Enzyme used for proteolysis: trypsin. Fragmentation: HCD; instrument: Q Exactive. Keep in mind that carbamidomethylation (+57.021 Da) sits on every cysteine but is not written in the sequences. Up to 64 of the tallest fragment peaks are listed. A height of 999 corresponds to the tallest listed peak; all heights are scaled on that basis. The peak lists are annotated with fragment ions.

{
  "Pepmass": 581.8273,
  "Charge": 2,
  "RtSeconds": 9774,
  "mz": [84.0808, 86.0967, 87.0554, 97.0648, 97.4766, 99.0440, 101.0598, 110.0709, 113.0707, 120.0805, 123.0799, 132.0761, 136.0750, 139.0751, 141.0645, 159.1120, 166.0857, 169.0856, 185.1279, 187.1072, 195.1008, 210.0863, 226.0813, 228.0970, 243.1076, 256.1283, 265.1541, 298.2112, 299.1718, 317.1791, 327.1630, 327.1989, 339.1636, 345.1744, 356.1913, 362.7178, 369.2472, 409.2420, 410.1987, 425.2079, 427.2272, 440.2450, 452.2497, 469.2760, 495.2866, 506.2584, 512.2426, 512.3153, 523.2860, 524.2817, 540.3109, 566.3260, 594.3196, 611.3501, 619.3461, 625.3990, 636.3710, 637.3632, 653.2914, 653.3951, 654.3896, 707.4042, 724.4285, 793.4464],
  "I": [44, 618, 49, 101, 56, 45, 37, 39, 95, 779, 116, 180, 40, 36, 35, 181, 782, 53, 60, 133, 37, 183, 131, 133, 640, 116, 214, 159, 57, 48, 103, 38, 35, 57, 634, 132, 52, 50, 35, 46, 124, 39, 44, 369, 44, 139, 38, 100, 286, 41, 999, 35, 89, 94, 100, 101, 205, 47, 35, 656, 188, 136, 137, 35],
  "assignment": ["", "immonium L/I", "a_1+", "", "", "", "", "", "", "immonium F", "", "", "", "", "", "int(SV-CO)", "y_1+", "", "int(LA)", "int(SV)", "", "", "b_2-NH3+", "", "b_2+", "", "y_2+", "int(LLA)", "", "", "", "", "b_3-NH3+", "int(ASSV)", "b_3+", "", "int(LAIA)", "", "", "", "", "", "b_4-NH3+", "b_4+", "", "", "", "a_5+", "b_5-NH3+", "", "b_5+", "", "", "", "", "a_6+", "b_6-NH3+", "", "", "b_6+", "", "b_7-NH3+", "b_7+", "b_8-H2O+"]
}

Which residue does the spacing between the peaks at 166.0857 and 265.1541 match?
The separation is 99.0684, consistent with valine (V) at residue mass 99.0684.

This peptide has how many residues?
Length: 11 residues.

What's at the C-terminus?
F, that is, phenylalanine.

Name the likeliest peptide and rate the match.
{"NQLLAIASSVF": "99%"}

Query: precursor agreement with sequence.
The m/z should be 581.8270 in theory, so the error is +0.6 ppm.

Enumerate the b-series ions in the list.
b2, b3, b4, b5, b6 and b7.

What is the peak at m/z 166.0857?
The peak at m/z 166.0857 is the ion y_1+, which here means the last residue (F), charge 1+.

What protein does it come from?
Propionyl-CoA carboxylase alpha chain, mitochondrial (Pcca, Q91ZA3), residues 519 to 529.